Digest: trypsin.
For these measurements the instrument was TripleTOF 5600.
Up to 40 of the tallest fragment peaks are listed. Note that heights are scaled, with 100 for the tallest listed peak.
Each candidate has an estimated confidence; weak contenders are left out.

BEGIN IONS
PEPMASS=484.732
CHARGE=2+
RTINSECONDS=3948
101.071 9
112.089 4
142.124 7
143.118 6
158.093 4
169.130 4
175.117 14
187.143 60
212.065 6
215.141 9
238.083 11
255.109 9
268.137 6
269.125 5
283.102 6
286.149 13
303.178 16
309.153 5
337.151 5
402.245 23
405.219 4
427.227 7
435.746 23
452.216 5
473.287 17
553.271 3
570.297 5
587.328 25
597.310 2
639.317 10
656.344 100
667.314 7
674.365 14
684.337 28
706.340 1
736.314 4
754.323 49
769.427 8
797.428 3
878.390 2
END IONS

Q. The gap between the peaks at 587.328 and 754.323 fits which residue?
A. Observed difference: 166.995. Matching residue: serine (S) with phosphorylation. Residue mass: 166.998.

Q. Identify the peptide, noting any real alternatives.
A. TIS[Phospho]NAVQR, 0.99

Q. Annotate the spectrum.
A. 101.071 [Imm-Q] | 112.089 [Imm-R-NH3] | 158.093 [y1-NH3] | 175.117 [y1] | 187.143 [a2] | 215.141 [b2] | 286.149 [y2-NH3] | 303.178 [y2] | 402.245 [y3] | 435.746 [precursor-H3PO4^2] | 473.287 [y4] | 570.297 [y5-NH3] | 587.328 [y5] | 656.344 [y6-H3PO4] | 736.314 [y6-H2O] | 754.323 [y6] | 769.427 [y7-H3PO4]

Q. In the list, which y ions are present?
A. y1, y2, y3, y4, y5 and y6.